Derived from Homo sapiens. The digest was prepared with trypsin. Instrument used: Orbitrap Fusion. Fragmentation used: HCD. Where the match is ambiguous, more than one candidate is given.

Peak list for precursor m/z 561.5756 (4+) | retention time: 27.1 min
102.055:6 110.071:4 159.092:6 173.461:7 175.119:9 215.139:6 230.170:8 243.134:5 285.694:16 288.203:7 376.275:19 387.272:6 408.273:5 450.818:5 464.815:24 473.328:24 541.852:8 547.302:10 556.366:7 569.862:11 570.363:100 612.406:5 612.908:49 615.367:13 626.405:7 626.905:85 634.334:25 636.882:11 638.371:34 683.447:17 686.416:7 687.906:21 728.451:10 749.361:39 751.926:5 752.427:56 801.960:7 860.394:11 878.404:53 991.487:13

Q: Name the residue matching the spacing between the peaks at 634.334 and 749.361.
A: Subtraction gives 115.027, which matches the residue mass of aspartate (D) (115.027).

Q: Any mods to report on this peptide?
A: Yes, this peptide carries a TMT 6/10/11-plex tag on the N-terminus, a TMT 6/10/11-plex tag on K3 and carbamidomethylation on C13.

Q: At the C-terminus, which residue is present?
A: R = arginine.

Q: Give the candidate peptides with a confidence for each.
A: [TMT6plex]-VEK[TMT6plex]IPGGIIEDSC[Carbamidomethyl]VLR
Estimated probability: 99%

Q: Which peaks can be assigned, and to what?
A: 102.06 = E immonium, 175.12 = y1, 215.14 = internal-IE-28, 230.17 = whole tag, 243.13 = internal-IE, 288.20 = y2, 387.27 = y3, 408.27 = b3(2+), 464.82 = b4(2+), 541.85 = b6(2+), 547.30 = y4, 570.36 = b7(2+), 626.91 = b8(2+), 634.33 = y5, 683.45 = b9(2+), 749.36 = y6, 860.39 = y7-18, 878.40 = y7, 991.49 = y8

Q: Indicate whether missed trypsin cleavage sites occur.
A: Missed after K3; count 1.

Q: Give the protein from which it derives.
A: T-complex protein 1 subunit gamma (CCT3, P49368), residues 201 to 216.

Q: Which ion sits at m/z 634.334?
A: m/z 634.334 is assigned as y5, that is, the last 5 residues (SCVLR), charge 1+.

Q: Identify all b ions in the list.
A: b3, b4, b6, b7, b8 and b9.